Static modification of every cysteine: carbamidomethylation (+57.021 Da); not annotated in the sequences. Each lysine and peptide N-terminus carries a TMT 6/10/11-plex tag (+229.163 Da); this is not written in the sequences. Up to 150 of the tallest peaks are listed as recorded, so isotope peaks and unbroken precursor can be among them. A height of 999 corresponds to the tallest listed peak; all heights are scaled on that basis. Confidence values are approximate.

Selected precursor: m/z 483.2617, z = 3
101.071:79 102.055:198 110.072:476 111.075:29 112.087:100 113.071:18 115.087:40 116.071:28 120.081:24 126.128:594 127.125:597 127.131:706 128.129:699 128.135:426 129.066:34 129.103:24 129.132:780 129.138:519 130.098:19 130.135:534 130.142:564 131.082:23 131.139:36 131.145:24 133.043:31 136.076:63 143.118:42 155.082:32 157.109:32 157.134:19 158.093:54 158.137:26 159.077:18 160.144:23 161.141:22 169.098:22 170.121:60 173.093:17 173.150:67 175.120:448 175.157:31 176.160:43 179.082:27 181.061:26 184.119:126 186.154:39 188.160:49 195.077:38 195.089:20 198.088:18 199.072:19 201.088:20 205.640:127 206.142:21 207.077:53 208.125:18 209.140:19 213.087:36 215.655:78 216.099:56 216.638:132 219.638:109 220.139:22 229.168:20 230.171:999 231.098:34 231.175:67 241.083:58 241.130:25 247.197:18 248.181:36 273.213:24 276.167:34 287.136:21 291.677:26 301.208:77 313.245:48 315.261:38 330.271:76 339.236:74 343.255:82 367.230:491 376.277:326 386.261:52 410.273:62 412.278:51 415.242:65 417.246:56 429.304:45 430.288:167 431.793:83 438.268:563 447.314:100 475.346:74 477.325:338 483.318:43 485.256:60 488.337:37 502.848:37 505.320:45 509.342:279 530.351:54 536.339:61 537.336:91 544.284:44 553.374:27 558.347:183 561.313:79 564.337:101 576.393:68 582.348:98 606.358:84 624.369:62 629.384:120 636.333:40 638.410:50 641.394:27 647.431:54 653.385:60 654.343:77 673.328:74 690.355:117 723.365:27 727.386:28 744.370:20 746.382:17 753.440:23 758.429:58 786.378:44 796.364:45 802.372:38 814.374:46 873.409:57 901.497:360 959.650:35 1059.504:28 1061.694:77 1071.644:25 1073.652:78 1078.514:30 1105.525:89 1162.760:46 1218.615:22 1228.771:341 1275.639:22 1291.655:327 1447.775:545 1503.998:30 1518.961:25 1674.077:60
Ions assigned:
imm. Q	101.071
imm. E	102.055
imm. R-NH3	112.087
reporter	126.128
reporter	127.125
reporter	127.131
reporter	128.129
reporter	128.135
reporter	129.132
reporter	129.138
reporter	130.135
reporter	130.142
reporter	131.139
reporter	131.145
y1-H2O	157.109
y1-NH3	158.093
y1	175.120
y3-NH3^2+	208.125
y3^2+	216.638
intact tag	230.171
intact tag iso1	231.175
a1	315.261
b1	343.255
b2-H2O	412.278
y3-NH3	415.242
b2	430.288
a3	530.351
y4-NH3	544.284
b3	558.347
y4	561.313
b4	629.384
y5-NH3	673.328
y5	690.355
b5	758.429
y6-NH3	802.372
y7-NH3	873.409
y9	1105.525
parent	1447.775
Peptide call: LSQAEEETRR
ID confidence: confident, 99%
Lower-ranked matches: n/a
Chemical formula: C56[13C]4H103N18[15N]O22 | Monoisotopic mass: 1446.7630 Da | Intensity explained: 54% | Cleavages seen: 8 of 9 | Organism: Homo sapiens | Observed mass: 1446.763 Da

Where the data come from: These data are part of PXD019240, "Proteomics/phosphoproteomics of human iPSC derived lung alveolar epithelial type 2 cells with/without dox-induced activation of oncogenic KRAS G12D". Sample from Homo sapiens. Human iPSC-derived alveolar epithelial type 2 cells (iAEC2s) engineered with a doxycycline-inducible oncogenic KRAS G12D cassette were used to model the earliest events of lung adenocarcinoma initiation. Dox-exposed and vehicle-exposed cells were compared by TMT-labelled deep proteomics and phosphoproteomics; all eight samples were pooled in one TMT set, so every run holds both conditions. The protease here was trypsin. Acquired on Q Exactive HF-X. These are deconvoluted peaks, so an ion of higher charge, the precursor included, can appear at its 1+ m/z.